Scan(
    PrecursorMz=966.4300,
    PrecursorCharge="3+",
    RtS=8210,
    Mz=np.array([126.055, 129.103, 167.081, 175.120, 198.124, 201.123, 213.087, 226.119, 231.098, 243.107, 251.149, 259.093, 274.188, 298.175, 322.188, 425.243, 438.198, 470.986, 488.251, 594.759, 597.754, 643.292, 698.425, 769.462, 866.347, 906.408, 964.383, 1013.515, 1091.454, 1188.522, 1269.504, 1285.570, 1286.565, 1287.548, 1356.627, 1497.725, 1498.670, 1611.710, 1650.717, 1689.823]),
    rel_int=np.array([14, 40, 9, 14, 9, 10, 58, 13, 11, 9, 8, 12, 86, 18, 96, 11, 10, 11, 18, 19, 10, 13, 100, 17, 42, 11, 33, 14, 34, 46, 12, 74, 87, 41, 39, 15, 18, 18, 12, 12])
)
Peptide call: EGPTALQDSNSGEPDIPPPQPDC(+57.02)GDFR with an M+1 precursor
Posterior probability: 0.90
Also possible: none found
Mods: carbamidomethylation on C23
Molecular formula: C121H182N34O47S
Backbone bonds with an ion: 7 of 26
Residues whose order the peaks leave open: E1-E13, P14-I16, P19-Q20, P21-D25
Identified fragments: 175.120 [y1] | 198.124 [internal-PQ-CO] | 213.087 [internal-PD] | 226.119 [internal-PQ] | 322.188 [y2] | 438.198 [b5-H2O] | 594.759 [y10 2+] | 643.292 [y11 2+] | 866.347 [y7] | 1091.454 [y9] | 1188.522 [y10] | 1269.504 [b13-NH3] | 1285.570 [y11] | 1286.565 [b13] | 1611.710 [b16]

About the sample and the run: Organism: Homo sapiens. The sample was digested using trypsin. Frag. method: HCD.